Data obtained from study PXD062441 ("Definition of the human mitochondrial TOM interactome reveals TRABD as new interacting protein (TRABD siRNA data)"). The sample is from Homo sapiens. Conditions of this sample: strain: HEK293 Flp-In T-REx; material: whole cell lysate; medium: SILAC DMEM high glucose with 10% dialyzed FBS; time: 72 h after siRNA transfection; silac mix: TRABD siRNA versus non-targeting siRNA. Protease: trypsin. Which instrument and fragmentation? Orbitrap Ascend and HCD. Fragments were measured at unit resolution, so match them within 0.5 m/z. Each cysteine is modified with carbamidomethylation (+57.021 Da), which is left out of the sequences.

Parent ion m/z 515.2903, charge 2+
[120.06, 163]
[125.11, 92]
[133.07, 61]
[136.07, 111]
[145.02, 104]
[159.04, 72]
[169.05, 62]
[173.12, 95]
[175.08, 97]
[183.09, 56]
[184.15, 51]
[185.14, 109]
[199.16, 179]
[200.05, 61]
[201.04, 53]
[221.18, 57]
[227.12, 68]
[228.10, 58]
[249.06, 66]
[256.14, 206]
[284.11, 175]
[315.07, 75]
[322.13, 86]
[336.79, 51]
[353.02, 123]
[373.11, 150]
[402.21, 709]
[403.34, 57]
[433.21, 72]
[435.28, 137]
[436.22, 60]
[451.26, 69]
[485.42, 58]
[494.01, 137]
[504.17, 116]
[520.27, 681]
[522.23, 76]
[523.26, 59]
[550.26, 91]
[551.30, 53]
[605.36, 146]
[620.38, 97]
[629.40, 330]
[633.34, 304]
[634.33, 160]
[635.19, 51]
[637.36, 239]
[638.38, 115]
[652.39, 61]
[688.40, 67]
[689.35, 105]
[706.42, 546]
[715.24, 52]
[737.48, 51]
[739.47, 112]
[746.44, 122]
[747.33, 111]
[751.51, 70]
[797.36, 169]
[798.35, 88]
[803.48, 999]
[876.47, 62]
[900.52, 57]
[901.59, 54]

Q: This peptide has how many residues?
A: A total of 8 residues.

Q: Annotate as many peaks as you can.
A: 185.14 = y1 +R(+10.01); 433.21 = y3 +TF; 520.27 = y4 +S; 706.42 = y5 +W; 803.48 = y6 +P; 402.21 = y6 2+; 227.12 = b2 +IL; 688.40 = y5-H2O; 689.35 = y5-NH3; 199.16 = a2; 120.06 = F immonium; 159.04 = W immonium

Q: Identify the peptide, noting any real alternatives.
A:
  ILPWSTFR(+10.01) 99%

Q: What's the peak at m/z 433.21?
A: m/z 433.21 represents y3, namely the last 3 residues (TFR), charge 1+.